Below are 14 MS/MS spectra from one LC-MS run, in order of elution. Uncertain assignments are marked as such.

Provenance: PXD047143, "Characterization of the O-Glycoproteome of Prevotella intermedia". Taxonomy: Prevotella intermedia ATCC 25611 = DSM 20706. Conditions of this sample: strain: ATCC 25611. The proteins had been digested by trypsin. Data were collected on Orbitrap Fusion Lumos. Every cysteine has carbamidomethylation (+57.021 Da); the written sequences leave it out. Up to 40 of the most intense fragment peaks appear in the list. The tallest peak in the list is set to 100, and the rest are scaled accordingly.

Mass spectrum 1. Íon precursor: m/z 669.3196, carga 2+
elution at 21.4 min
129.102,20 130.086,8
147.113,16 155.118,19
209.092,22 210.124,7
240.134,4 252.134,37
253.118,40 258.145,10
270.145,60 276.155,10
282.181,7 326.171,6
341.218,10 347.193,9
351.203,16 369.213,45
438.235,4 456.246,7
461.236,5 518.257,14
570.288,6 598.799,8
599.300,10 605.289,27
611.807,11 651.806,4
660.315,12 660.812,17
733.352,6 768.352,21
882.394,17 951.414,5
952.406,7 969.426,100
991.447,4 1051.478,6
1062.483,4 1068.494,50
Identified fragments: 129.102: y1-H2O; 130.086: y1-NH3; 147.113: y1; 252.134: b2-H2O; 253.118: b2-NH3; 258.145: y2-H2O; 270.145: b2; 276.155: y2; 341.218: a3; 347.193: y3; 351.203: b3-H2O; 369.213: b3; 438.235: b4-H2O; 456.246: b4; 461.236: y4; 518.257: y5; 570.288: b5; 598.799: y11++; 599.300: y11++ M+1; 605.289: y6; 660.315: prec-H2O++; 660.812: prec-NH3++; 733.352: b6; 768.352: y7; 882.394: y8; 951.414: y9-H2O; 952.406: y9-NH3; 969.426: y9; 991.447: b9; 1051.478: y10-NH3; 1062.483: b10; 1068.494: y10
Peptide candidates:
1. [+26.0157]-DKVSNYSGNAEK - fairly high, 90%
Modified residues: an acetaldehyde adduct on the N-terminus
Precursor error: -0.9 ppm

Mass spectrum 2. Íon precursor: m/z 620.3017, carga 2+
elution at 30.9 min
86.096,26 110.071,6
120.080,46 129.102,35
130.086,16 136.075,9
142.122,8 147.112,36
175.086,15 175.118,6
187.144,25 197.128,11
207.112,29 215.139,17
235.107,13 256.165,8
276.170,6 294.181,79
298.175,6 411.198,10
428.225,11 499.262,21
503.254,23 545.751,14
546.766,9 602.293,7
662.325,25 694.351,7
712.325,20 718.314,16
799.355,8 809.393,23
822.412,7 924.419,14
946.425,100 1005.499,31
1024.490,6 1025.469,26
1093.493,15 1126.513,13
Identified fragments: 86.096: imm L/I; 110.071: imm H; 120.080: imm F; 129.102: y1-H2O; 130.086: y1-NH3; 136.075: imm Y; 147.112: y1; 187.144: a2; 197.128: b2-H2O; 207.112: int. YA-CO; 215.139: b2; 235.107: int. YA; 298.175: b3-H2O; 411.198: y3-NH3; 428.225: y3; 499.262: y4; 662.325: y5; 809.393: y6; 924.419: y7; 1025.469: y8; 1093.493: b9; 1126.513: y9
Peptide candidates:
1. ITTDFYAH[+15.9949]QK - medium, 75%

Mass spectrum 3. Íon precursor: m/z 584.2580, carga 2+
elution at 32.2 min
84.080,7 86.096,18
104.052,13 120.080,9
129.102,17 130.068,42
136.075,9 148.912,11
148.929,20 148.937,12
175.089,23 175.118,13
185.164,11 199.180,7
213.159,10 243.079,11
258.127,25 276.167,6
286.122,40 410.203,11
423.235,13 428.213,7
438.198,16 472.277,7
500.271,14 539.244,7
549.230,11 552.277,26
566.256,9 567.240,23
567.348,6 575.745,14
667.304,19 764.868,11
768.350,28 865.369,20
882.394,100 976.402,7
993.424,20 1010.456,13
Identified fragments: 104.052: imm M; 120.080: imm F; 130.068: a1; 175.118: y1; 258.127: a2; 276.167: y2; 286.122: b2; 423.235: y3; 552.277: y4; 575.745: prec-NH3++; 667.304: y5; 768.350: y6; 865.369: y7-NH3; 882.394: y7; 993.424: y8-NH3; 1010.456: y8
Peptide candidates:
1. [+26.0157]-MQNTDEFTR - fairly high, 90%
Modified residues: an acetaldehyde adduct on the N-terminus
Precursor error: -1.0 ppm

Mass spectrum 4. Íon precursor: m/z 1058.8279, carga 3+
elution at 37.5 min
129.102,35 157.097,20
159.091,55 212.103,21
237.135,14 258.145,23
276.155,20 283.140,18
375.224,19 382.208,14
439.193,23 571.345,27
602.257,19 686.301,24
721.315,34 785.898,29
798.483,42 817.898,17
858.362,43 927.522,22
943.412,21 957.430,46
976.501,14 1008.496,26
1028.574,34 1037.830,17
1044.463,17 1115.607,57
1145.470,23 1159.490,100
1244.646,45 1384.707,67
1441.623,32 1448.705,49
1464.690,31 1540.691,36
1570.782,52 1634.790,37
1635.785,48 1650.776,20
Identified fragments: 129.102: a2; 157.097: b2; 159.091: imm W; 212.103: int. PN; 237.135: int. HV; 258.145: a3; 276.155: y2; 283.140: int. PNA; 375.224: y3; 382.208: int. PNAV; 439.193: int. HVSD; 571.345: y5; 785.898: y14-CH4SO++; 798.483: y7; 817.898: y14++; 858.362: b7; 927.522: y8; 957.430: b8; 976.501: y18-CH4SO++; 1008.496: y18++; 1028.574: y9; 1044.463: b9; 1115.607: y10; 1159.490: b10; 1244.646: y11; 1384.707: y13-CH4SO; 1441.623: b13; 1448.705: y13; 1540.691: b14; 1570.782: y14-CH4SO; 1634.790: y14; 1635.785: y14 M+1
Peptide candidates:
1. GVEE[+14.0157]EYHVSDPNAVWGM[+15.9949]ESTEARPVVEK - very low, 25%
2. GVE[+14.0157]EEYHVSDPNAVWGM[+15.9949]ESTEARPVVEK - very low, 25%
3. GVEEE[+14.0157]YHVSDPNAVWGM[+15.9949]ESTEARPVVEK - very low, 25%
Localization is not certain.

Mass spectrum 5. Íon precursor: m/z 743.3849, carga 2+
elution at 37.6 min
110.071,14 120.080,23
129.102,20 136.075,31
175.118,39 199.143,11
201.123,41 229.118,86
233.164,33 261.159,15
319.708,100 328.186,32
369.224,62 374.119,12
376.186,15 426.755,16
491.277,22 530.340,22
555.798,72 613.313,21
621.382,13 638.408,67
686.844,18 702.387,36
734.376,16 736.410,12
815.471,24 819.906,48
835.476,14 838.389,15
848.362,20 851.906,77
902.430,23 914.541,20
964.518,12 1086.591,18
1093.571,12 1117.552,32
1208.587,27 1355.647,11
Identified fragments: none
Peptide candidates: unidentified

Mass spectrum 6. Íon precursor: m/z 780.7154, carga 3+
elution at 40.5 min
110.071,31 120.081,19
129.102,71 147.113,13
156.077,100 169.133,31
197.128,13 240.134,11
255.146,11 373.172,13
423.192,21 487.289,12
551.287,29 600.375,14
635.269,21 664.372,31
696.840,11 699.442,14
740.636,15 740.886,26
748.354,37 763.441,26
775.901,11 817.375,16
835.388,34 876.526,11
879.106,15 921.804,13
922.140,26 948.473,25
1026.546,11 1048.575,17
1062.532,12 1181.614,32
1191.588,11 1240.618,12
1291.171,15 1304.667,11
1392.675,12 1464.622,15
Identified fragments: 120.081: imm F; 129.102: y1-H2O; 147.113: y1; 240.134: b2-H2O; 373.172: b3; 423.192: y3; 487.289: y4-CH4SO; 551.287: y4; 600.375: y5-CH4SO; 635.269: b5; 664.372: y5; 696.840: y12++; 699.442: y6-CH4SO; 748.354: b6; 763.441: y6; 817.375: b7-H2O; 835.388: b7; 876.526: y7; 948.473: b8; 1048.575: y9; 1392.675: y12; 1464.622: b13
Peptide candidates:
1. KEDFDISINN[+0.9840]DGDLVIKM[+15.9949]EK - low, 60%
2. KEDFDISIN[+0.9840]NDGDLVIKM[+15.9949]EK - low, 40%
Localization is not certain.

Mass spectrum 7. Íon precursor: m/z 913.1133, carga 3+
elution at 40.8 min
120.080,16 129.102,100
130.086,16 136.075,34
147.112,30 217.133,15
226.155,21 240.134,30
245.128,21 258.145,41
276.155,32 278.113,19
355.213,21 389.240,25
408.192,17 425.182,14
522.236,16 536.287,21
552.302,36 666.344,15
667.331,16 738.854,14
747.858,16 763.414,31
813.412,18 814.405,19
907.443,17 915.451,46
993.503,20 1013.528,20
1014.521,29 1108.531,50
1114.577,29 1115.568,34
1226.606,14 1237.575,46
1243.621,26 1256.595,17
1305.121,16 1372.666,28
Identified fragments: 120.080: imm F; 129.102: y1-H2O; 130.086: y1-NH3; 136.075: imm Y; 147.112: y1; 217.133: int. PF-CO; 226.155: b2; 245.128: int. PF; 258.145: y2-H2O; 276.155: y2; 278.113: int. YN; 355.213: b3-H2O; 389.240: y3; 408.192: int. PFY; 425.182: int. FYN; 522.236: int. PFYN; 536.287: b4; 552.302: y4; 667.331: y5; 738.854: b12-H2O++; 747.858: b12++; 763.414: b6; 814.405: y6; 907.443: prec-NH3+++; 915.451: y7; 993.503: b8; 1014.521: y8; 1108.531: b9; 1115.568: y9; 1226.606: y10-NH3; 1237.575: b10; 1243.621: y10; 1256.595: y20++; 1305.121: y21++; 1372.666: y11
Peptide candidates:
1. KPFYNITEDEKEQTVTFN[+0.9840]YLEK - high, 98%
Modified residues: deamidation on N18
Precursor error: +0.4 ppm

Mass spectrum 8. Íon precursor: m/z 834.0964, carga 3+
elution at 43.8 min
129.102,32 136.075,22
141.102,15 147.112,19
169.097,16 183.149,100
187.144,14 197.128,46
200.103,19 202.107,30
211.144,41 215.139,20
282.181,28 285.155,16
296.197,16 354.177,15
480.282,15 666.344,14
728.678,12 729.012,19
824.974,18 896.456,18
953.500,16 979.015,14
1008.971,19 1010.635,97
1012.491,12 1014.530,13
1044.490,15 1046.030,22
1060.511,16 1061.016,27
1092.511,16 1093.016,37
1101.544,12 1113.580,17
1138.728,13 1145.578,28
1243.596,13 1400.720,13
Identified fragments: 129.102: y1-H2O; 147.112: y1; 183.149: a2; 211.144: b2; 282.181: b3; 896.456: y16++; 1046.030: y19++; 1101.544: y20-NH3++; 1113.580: y21-CH4SO++; 1145.578: y21++; 1400.720: y13-CH4SO
Peptide candidates:
1. PIAQADIDVLGGQFRPVTEAM[+15.9949]QK - medium, 70%

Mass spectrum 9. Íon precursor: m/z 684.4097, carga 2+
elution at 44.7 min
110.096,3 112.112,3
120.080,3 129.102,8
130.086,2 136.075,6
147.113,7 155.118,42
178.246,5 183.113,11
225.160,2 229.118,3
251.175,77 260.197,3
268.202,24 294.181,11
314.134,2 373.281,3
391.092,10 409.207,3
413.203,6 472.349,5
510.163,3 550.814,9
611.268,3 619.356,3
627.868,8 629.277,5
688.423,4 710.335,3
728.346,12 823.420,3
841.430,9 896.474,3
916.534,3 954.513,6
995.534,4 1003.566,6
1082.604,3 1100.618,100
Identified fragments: 112.112: a1; 129.102: y1-H2O; 130.086: y1-NH3; 147.113: y1; 229.118: int. EV; 251.175: b2-NH3; 260.197: y2; 268.202: b2; 314.134: int. PSE; 373.281: y3; 413.203: int. PSEV; 472.349: y4; 550.814: y10++; 629.277: int. PSEVSE; 688.423: y6; 896.474: b8; 916.534: y8; 995.534: b9; 1003.566: y9; 1082.604: y10-H2O; 1100.618: y10
Peptide candidates:
1. [+26.0157]-IKPSEVSEVLLK - low, 55%

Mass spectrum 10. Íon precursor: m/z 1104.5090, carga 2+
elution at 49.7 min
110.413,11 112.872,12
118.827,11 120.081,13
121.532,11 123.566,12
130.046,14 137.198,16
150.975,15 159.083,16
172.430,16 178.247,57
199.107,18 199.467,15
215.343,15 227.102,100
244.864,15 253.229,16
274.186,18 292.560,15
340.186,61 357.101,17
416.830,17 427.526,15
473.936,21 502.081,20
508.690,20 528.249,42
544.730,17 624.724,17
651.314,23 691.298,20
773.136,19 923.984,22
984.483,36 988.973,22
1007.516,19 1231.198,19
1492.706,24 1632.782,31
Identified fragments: 120.081: imm F; 199.107: a2; 227.102: b2; 340.186: b3; 528.249: b5; 651.314: y6; 984.483: y9; 1007.516: y10-CH4SO
Peptide candidates:
1. [+26.0157]-AELMGYNNFASYGLTNAM[+15.9949]AK - low, 40%

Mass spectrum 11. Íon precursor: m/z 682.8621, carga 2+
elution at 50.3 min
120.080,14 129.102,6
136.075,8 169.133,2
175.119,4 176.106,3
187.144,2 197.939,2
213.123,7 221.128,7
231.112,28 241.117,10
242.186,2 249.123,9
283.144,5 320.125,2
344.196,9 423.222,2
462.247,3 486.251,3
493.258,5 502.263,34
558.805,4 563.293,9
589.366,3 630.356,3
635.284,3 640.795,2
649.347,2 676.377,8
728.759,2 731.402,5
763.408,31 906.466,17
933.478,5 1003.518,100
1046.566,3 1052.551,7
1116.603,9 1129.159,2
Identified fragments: 120.080: imm F; 175.119: y1; 213.123: int. PE[+14.0157]-CO; 221.128: a2; 231.112: b2-H2O; 241.117: int. PE[+14.0157]; 249.123: b2; 344.196: b3-H2O; 462.247: y3; 493.258: y8-H2O++; 502.263: y8++; 558.805: y9++; 563.293: y4; 676.377: y5; 763.408: y6; 906.466: y7; 1003.518: y8; 1116.603: y9
Peptide candidates:
1. FTLPE[+14.0157]SLTTWR - fairly high, 90%
Modified residues: methylation on E5
Precursor error: -2.9 ppm

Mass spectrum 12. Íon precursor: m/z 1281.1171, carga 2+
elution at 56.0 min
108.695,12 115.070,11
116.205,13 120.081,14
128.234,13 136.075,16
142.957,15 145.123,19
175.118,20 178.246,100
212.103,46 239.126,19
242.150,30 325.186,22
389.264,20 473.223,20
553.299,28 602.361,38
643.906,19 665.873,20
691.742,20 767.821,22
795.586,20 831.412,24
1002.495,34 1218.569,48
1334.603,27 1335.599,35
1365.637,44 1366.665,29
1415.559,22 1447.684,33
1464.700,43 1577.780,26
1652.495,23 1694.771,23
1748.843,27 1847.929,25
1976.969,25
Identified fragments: 120.081: imm F; 175.118: y1; 325.186: int. PNI; 553.299: int. PNIEV; 602.361: y5; 1002.495: y9; 1218.569: y11; 1365.637: y12; 1447.684: y13-NH3; 1464.700: y13; 1577.780: y14; 1748.843: y16; 1847.929: y17; 1976.969: y18
Peptide candidates:
1. EMPNIEVGNLVFTDNNGN[+0.9840]NILSR - low, 55%
2. EMPNIEVGNLVFTDNN[+0.9840]GNNILSR - very low, 25%
3. EMPNIEVGNLVFTDN[+0.9840]NGNNILSR - very low, 5%
Localization is not certain.

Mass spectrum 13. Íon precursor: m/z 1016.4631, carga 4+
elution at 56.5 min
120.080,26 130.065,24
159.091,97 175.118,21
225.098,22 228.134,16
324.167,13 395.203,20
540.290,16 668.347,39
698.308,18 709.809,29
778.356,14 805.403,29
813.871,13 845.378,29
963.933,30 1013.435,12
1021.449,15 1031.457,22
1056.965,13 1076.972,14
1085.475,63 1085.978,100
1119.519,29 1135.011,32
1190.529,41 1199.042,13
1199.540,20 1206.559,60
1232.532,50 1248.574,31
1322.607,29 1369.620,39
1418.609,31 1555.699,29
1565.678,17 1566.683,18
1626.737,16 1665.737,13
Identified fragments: 120.080: imm F; 159.091: imm W; 175.118: y1; 225.098: b2; 228.134: int. VQ; 324.167: b3; 395.203: b4; 540.290: y4; 668.347: y6; 698.308: b7; 709.809: b12++; 778.356: y13++; 805.403: y7; 813.871: y14++; 845.378: b8; 963.933: y16++; 1021.449: y17++; 1031.457: b9; 1056.965: y18++; 1076.972: y19-NH3++; 1085.475: y19++; 1085.978: y19++ M+1; 1119.519: y10; 1135.011: y20++; 1190.529: y21-NH3++; 1199.042: y21++; 1199.540: y21++ M+1; 1206.559: y11; 1232.532: b11; 1248.574: y22++; 1369.620: y12; 1418.609: b12; 1555.699: y13; 1565.678: b13; 1566.683: b13 M+1; 1626.737: y14
Peptide candidates:
1. HSVATN[+0.9840]SFWSNWFVQVGADWNAWYSGQEHGAHLDR as its M+2 isotope - fairly high, 90%
Modified residues: deamidation on N6

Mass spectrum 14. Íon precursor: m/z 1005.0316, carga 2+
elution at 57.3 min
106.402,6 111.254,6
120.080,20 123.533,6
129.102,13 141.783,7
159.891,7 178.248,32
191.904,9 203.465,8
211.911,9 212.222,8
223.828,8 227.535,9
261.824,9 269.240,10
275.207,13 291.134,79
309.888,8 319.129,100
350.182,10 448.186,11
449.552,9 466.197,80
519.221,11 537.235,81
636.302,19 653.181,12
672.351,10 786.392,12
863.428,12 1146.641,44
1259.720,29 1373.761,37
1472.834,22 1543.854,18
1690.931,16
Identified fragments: 120.080: imm F; 129.102: y1-H2O; 275.207: y2; 291.134: a2; 319.129: b2; 448.186: b3-H2O; 466.197: b3; 519.221: b4-H2O; 537.235: b4; 636.302: b5; 863.428: b7; 1146.641: y10; 1259.720: y11; 1373.761: y12; 1472.834: y13; 1543.854: y14; 1690.931: y15
Peptide candidates:
1. [+26.0157]-EYFAVNLSTLQELAEKK - low, 40%